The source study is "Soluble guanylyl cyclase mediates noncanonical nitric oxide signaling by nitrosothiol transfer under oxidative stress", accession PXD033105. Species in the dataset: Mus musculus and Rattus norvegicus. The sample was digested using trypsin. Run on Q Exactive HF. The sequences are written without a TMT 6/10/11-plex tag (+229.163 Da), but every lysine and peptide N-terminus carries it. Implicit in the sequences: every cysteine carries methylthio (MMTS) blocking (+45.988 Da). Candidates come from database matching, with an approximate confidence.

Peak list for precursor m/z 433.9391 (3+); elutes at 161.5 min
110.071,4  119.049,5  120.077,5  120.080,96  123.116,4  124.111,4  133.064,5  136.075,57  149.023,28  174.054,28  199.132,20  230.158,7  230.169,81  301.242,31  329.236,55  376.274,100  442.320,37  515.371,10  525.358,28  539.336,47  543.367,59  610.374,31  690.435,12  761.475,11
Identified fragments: 376.274: y1 +K | 539.336: y2 +Y | 610.374: y3 +A | 329.236: b1 +V | 442.320: b2 +L | 543.367: b3 +T | 690.435: b4 +F | 761.475: b5 +A | 525.358: b3-H2O | 301.242: a1 | 515.371: a3 | 120.080: immonium F | 136.075: immonium Y | 230.169: cleaved tag
Assignment: VLTFAYK
Conf.: confident, 99%
Modifications: only the fixed ones | Elemental formula: C58[13C]8H104N10[15N]2O14 | Error: -3.8 ppm | Matched intensity: 86% | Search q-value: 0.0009 | Protein match: Tripeptidyl-peptidase 2 (Tpp2, Q64560) | Organism: Rattus norvegicus | Measured neutral mass: 1298.795 Da | Residues whose order the peaks leave open: none